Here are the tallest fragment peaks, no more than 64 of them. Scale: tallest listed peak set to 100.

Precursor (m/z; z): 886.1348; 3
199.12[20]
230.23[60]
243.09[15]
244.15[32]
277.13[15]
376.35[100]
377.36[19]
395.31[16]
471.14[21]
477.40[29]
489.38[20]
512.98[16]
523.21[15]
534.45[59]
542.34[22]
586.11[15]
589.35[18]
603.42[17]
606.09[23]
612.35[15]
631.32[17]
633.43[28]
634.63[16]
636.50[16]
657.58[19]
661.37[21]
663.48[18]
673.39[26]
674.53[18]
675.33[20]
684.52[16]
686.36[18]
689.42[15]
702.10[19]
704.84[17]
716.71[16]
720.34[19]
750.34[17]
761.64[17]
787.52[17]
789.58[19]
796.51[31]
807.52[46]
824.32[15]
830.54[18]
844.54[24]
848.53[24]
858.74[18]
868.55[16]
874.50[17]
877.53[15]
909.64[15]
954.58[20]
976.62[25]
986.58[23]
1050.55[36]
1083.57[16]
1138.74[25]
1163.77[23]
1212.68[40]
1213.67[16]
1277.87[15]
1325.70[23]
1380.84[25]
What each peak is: {"y1": 376.35, "y2": 477.40, "y3": 534.45, "y4": 633.43, "y5": 761.64, "y6": 848.53, "y7": 976.62, "y12++": 787.52, "b4": 589.35, "b5": 720.34, "b6": 807.52, "b7": 954.58, "b8": 1083.57, "b9": 1212.68, "b10": 1325.70, "b10++": 663.48, "y6-H2O": 830.54, "y10-H2O++": 657.58, "y1 iso1": 377.36, "b9 iso1": 1213.67}
Peptide: [TMT6plex]-GTSNMSFEELLELQSQVGTK[TMT6plex]
Confidence: high
Modifications: a TMT 6/10/11-plex tag on the N-terminus and a TMT 6/10/11-plex tag on K20 | Elemental formula: C109[13C]8H192N26[15N]2O39S | Calculated mass: 2655.3831 Da | Organism: Homo sapiens | Observed mass: 2655.383 Da | Residues whose order the peaks leave open: G1-N4, L11-L13

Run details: Taxonomy: Homo sapiens. Cleavage enzyme: trypsin. These are HCD spectra acquired on Orbitrap Fusion. MS2 resolution: low (0.5 m/z tolerance).